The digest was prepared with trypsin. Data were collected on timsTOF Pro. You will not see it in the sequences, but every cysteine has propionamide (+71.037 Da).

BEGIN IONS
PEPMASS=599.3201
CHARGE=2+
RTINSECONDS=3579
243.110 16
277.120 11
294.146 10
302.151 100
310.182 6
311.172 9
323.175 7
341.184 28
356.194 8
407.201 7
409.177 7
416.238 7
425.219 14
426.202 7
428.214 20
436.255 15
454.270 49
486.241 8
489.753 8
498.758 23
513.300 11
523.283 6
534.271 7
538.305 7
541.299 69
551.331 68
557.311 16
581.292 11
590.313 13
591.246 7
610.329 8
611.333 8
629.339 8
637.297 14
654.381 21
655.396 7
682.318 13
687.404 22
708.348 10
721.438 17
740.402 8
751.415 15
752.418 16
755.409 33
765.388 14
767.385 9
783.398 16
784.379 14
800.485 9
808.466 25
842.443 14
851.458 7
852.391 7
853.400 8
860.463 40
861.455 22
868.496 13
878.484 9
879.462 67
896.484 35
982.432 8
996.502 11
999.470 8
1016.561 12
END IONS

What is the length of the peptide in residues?
The peptide is 10 residues long.

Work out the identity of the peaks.
302.15 y2
755.41 y6
842.44 y7
243.11 b2
356.19 b3
783.40 b7
896.48 b8
425.22 b4-H2O
426.20 b4-NH3
637.30 b6-H2O
765.39 b7-H2O
878.48 b8-H2O
879.46 b8-NH3
868.50 a8
590.31 parent-H2O 2+
341.18 internal PDK
428.21 internal SPDK
454.27 internal PDKI

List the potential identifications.
QNISPDKIPW
P(correct): 99%
Could also be: none

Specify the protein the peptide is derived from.
Cytoplasmic dynein 1 heavy chain 1 (DYNC1H1, Q14204), residues 4231 to 4240.

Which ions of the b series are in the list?
b2, b3, b7 and b8.

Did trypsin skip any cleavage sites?
Count: 1. Location: after K7.